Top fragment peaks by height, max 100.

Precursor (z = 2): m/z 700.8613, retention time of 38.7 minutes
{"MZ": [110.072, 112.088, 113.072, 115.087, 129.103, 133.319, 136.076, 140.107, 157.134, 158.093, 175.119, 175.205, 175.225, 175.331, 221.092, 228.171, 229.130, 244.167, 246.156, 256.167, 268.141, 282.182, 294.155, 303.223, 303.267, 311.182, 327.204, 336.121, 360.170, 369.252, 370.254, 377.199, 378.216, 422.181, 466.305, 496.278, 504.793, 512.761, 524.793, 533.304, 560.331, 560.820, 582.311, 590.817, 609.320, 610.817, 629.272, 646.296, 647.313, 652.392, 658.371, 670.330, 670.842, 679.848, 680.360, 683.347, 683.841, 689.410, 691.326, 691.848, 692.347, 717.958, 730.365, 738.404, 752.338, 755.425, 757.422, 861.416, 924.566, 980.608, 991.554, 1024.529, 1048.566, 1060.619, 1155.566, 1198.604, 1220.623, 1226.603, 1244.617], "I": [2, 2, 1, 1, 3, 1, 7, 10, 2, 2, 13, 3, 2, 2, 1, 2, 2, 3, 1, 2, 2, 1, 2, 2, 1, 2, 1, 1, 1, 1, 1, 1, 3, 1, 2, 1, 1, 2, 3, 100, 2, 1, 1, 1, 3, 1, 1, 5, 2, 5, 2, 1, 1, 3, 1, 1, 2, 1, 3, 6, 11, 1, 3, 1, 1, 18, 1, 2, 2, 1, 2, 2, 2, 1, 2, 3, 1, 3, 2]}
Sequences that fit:
#1 YGDGPRPPK[Propionyl]MAR - 0.90
Mods: propionylation on K9; Precursor error: +3.6 ppm; Matched intensity: 70%; Bonds covered: 8 of 11; Source protein: ATP-dependent RNA helicase A (DHX9, Q08211); Position in protein: 1155-1166; Organism: Homo sapiens; Precursor neutral mass: 1399.708 Da; Stretches of unproven order: Y1-G2, P5-R6, P8-K9
Peak assignments: 533.304 y9^2; 755.425 y6; 175.119 y1; 692.347 p-NH3^2; 136.076 Imm-Y; 691.848 p-H2O^2; 646.296 b6; 1226.603 b11; 524.793 y9-NH3^2; 378.216 y6^2; 1198.604 a11; 512.761 b9^2; 1024.529 b9; 112.088 Imm-R-NH3; 311.182 int. GPR; 229.130 y2-NH3; 1048.566 y9-NH3; 991.554 y8-NH3; 158.093 y1-NH3; 1155.566 b10; 658.371 y5; 738.404 y6-NH3; 504.793 y8^2; 282.182 int. PK[Propionyl]; 1220.623 y11-NH3; 336.121 b3; 590.817 y10^2; 246.156 y2; 629.272 b6-NH3; 360.170 y3-NH3; 496.278 y8-NH3^2; 582.311 y10-NH3^2; 610.817 y11-NH3^2; 377.199 y3; 221.092 b2

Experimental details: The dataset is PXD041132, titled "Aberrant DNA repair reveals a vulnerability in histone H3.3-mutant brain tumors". Organism: Homo sapiens. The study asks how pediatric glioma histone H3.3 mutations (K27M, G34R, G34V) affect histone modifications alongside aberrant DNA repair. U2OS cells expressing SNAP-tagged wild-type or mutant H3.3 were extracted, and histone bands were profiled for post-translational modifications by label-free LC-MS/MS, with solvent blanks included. The sample was digested using trypsin. Mass spectrometer Q Exactive HF, fragmentation HCD.